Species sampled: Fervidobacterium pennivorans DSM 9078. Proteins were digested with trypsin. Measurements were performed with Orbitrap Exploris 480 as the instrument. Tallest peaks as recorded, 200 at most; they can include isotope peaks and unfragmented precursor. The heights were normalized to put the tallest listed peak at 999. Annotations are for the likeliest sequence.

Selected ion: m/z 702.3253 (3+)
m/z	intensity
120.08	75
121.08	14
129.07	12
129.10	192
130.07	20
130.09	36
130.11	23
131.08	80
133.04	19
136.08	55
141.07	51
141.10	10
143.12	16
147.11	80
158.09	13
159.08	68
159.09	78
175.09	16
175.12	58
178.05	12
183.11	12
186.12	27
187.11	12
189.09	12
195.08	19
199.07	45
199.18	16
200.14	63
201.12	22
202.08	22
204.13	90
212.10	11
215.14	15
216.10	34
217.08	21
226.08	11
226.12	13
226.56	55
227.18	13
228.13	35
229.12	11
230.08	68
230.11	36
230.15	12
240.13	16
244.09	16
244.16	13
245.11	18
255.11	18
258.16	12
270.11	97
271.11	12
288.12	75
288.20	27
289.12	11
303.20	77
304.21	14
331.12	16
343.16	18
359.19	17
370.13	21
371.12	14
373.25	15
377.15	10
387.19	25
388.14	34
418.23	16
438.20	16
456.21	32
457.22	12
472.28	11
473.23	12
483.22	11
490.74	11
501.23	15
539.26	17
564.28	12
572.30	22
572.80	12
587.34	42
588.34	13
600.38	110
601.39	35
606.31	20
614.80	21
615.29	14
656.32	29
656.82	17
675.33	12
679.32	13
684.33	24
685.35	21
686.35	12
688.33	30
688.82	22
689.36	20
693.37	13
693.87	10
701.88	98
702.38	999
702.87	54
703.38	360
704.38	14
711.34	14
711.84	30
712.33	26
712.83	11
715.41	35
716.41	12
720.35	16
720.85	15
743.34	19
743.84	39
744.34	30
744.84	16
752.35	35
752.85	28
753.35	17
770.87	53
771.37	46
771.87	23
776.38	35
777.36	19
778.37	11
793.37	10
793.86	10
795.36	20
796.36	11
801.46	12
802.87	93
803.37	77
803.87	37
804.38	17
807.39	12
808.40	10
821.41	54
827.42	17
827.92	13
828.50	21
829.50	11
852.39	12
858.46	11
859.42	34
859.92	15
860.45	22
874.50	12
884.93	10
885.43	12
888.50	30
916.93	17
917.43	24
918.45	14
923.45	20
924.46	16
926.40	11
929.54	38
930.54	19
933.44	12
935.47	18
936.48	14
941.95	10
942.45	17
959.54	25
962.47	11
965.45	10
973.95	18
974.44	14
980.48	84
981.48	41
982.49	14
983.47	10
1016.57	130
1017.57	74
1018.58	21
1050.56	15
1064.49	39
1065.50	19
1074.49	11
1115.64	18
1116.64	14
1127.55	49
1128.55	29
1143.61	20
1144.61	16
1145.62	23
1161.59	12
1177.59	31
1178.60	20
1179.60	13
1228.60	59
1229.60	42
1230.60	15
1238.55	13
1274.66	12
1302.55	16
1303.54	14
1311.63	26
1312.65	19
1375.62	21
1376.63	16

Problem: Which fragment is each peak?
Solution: imm. F (120.08), imm. F M+1 (121.08), y1-H2O+ (129.10), y1-NH3+ (130.09), y1-H2O+ M+1 (130.11), a2+ (131.08), b2-H2O+ (141.07), y1+ (147.11), b2+ (159.08), y2-H2O+ (186.12), y2-NH3+ (187.11), y2+ (204.13), b3-H2O+ (255.11), y3+ (303.20), y3+ M+1 (304.21), internal-TND (331.12), internal-NDL (343.16), b4-H2O+ (370.13), b4-NH3+ (371.12), internal-TQM[Oxidation] (377.15), b4+ (388.14), y4+ (418.23), a5+ (473.23), b5-H2O+ (483.22), y9++ (490.74), b5+ (501.23), y10++ (564.28), y11++ (614.80), y12-H2O++ (679.32), y6+ (689.36), b7-H2O+ (712.33), y13-CH4SO++ (720.35), y13-CH4SO++ M+1 (720.85), y13-H2O++ (743.34), y13-NH3++ (743.84), y13-NH3++ M+1 (744.34), y13-NH3++ M+2 (744.84), y13++ (752.35), y13++ M+1 (752.85), y13++ M+2 (753.35), y14-CH4SO++ (770.87), y14-CH4SO++ M+1 (771.37), y14-CH4SO++ M+2 (771.87), y7+ (776.38), y14++ (802.87), y14++ M+1 (803.37), y14++ M+2 (803.87), y14++ M+3 (804.38), y15-CH4SO++ (827.42), y15-CH4SO++ M+1 (827.92), y15++ (859.42), y15++ M+1 (859.92), y16-CH4SO++ (884.93), y16-CH4SO++ M+1 (885.43), y16++ (916.93), y16++ M+1 (917.43), y8+ (923.45), y17-CH4SO++ (941.95), y17-CH4SO++ M+1 (942.45), y9-H2O+ (962.47), y17++ (973.95), y17++ M+1 (974.44), y9+ (980.48), y9+ M+1 (981.48), y9+ M+2 (982.49), y10+ (1127.55), y10+ M+1 (1128.55), y11+ (1228.60), y11+ M+1 (1229.60), y11+ M+2 (1230.60), y12-CH4SO+ (1311.63), y12-CH4SO+ M+1 (1312.65), y12+ (1375.62), y12+ M+1 (1376.63)

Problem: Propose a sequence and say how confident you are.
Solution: GTNDLTQM[Oxidation]TFGFSRDDVGK, very strong, 99%

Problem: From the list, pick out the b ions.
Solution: b2, b4 and b5.